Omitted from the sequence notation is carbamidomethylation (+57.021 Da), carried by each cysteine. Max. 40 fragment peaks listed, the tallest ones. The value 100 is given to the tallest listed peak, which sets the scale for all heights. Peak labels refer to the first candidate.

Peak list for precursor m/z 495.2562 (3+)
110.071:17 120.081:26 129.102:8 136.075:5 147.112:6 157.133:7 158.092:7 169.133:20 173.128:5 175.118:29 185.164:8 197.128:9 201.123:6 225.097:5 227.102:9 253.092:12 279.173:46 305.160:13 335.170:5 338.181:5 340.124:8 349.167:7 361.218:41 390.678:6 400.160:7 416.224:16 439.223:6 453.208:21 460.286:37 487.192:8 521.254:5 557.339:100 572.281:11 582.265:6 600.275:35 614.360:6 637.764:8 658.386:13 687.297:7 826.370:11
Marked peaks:
557.339 y5+
279.173 y5++
361.218 y3+
460.286 y4+
600.275 b5+
175.118 y1+
120.081 imm F
453.208 b4+
169.133 internal-PV-CO
110.071 imm H
658.386 y6+
253.092 internal-HD
826.370 b7+
572.281 a5+
227.102 internal-PE
197.128 internal-PV
487.192 internal-SHDF
340.124 internal-SHD
158.092 y1-NH3+
400.160 internal-HDF
349.167 b6++
201.123 b2+
582.265 b5-H2O+
173.128 a2+
338.181 b3+
225.097 internal-SH
Leading candidate: LSHDFPETPVSVR
Confidence: 99%
Mass error: +0.1 ppm
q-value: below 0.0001
Protein match: Death associated protein 1b (DAPL1, A0A671YTY3)
Taxon: Sparus aurata
Measured neutral mass: 1482.747 Da

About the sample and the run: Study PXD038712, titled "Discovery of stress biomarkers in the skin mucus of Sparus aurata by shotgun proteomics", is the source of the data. The sample was obtained from Sparus aurata. Cleaved with trypsin. Instrument for these spectra: Q Exactive.